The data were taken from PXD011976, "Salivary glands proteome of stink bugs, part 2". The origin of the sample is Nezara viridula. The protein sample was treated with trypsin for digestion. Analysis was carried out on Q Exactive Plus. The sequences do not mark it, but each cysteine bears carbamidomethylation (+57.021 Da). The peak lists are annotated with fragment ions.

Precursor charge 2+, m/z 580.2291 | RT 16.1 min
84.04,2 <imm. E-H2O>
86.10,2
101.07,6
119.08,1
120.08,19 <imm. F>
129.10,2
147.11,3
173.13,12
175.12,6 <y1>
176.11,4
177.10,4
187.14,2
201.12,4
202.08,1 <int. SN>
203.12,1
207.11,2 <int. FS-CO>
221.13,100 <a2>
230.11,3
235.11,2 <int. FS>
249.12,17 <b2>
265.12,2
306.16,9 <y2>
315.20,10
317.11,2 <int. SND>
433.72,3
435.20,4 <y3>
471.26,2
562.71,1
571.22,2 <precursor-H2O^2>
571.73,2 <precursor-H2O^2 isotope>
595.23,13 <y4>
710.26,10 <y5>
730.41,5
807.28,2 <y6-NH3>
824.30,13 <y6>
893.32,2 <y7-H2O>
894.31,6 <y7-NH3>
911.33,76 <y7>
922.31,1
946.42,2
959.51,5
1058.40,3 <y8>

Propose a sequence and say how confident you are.
TFSNDCEMR - 99%

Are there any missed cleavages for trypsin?
Zero missed sites.

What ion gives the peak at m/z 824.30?
m/z 824.30 represents y6, namely the last 6 residues (NDCEMR), charge 1+.